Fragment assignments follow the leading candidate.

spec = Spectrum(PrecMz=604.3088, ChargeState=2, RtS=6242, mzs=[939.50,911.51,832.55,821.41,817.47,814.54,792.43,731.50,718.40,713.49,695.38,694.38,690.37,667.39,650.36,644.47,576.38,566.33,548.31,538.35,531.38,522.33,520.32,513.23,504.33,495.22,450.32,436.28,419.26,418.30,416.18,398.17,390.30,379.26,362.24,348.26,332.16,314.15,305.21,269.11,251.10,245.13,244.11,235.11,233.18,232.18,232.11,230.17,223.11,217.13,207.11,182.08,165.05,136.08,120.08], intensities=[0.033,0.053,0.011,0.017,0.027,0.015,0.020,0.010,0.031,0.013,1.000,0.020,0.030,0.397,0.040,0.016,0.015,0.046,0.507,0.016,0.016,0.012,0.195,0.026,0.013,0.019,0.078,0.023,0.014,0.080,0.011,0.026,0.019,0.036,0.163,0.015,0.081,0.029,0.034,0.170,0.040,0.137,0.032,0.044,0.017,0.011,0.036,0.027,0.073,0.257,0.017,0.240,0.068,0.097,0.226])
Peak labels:
ion	m/z
y(1)	182.08
y(2)	269.11
y(3)	416.18
y(4)	513.23
b(1)	362.24
b(2)	548.31
b(3)	695.38
b(4)	792.43
b(5)	939.50
y(2)-H2O	251.10
y(3)-H2O	398.17
y(4)-H2O	495.22
a(2)	520.32
a(3)	667.39
a(5)	911.51
int. FS-CO	207.11
int. FP-CO	217.13
int. FS	235.11
int. FP	245.13
int. PFS-H2O	314.15
int. PFS	332.16
immonium F	120.08
immonium Y	136.08
tag ion	305.21
Top hit: [TMTpro]-GWFPFSY - 99%
Calculated monoisotopic mass: 1206.6034 Da
Mass error: -0.3 ppm
Explained intensity: 81%
Cleavages seen: 6 of 6
Peptide ends: one end was not made by the enzyme
Order not fixed by the main ion series: none

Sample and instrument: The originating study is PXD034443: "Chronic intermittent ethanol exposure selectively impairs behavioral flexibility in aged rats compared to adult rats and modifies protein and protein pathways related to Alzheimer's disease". Sample source (organism): Rattus norvegicus. Young adult (8 weeks) and aged (70 weeks) rats received ethanol or water by gavage every other day ten times, then were tested for spatial memory and behavioral flexibility. Hippocampal proteomes and phosphoproteomes were compared between ethanol- and water-treated rats within each age group using TMTpro multiplexing, with one plex per age group fractionated into many runs. Sample details: material: hippocampus; time: aged (70 weeks old at start); tmt mix: ethanol gavage and water gavage rats; fraction: 20. Digestion of the proteins employed trypsin. The peptides were measured on Q Exactive HF.